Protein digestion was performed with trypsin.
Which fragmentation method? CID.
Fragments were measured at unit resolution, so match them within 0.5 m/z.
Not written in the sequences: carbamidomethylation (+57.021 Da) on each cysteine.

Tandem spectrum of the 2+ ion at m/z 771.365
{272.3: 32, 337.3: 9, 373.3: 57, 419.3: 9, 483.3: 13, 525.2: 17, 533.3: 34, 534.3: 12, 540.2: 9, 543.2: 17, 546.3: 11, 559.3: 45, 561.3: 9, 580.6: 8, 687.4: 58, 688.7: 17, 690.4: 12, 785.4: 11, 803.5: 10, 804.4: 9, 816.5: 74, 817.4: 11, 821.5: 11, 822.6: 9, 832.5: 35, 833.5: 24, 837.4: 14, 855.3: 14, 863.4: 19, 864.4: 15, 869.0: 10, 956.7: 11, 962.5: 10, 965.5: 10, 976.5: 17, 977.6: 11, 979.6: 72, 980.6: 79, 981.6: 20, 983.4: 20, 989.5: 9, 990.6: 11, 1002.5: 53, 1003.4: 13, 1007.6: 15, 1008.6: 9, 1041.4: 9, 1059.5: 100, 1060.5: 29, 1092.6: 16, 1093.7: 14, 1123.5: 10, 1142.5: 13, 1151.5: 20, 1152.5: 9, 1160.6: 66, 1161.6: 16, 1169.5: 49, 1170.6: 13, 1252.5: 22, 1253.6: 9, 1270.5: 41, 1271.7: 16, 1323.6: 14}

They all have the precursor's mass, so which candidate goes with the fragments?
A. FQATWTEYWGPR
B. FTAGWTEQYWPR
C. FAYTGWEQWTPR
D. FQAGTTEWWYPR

Choice C, FAYTGWEQWTPR. Match counts for b and y ions: 3 for A, 3 for B, 16 for C and 2 for D.

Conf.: 0.99
Peaks accounted for: 272.3: y2 | 373.3: y3 | 559.3: y4 | 687.4: y5 | 816.5: y6 | 1002.5: y7 | 1059.5: y8 | 1160.6: y9 | 1323.6: y10 | 483.3: b4 | 540.2: b5 | 855.3: b7 | 983.4: b8 | 1169.5: b9 | 1270.5: b10 | 1142.5: y9-H2O | 837.4: b7-H2O | 965.5: b8-H2O | 1151.5: b9-H2O | 1252.5: b10-H2O | 817.4: y6 iso1 | 1003.4: y7 iso1 | 1060.5: y8 iso1 | 1161.6: y9 iso1 | 1170.6: b9 iso1 | 1253.6: b10-H2O iso1 | 1271.7: b10 iso1